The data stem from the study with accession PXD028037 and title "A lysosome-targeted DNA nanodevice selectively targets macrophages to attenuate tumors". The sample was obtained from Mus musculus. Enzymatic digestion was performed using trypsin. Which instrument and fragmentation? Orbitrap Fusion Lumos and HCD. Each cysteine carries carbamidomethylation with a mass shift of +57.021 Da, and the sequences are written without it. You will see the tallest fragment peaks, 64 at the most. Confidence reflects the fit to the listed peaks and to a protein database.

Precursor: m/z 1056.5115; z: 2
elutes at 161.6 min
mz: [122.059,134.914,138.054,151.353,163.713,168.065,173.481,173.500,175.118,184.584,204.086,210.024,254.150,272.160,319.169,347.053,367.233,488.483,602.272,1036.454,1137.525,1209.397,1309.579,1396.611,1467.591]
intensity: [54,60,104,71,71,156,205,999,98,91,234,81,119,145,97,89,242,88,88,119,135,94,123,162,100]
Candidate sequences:
1. GLTLLFASGDTGAGCWSVSGR	fairly high, 90%
PTMs: only the fixed ones
Theoretical neutral mass: 2111.0106 Da
Precursor mass error: -1.0 ppm
Matched peaks:
175.12  y1
254.15  b3-H2O
272.16  b3
319.17  y3
367.23  b4-H2O
1036.45  y10
1137.53  y11
1309.58  y13
1396.61  y14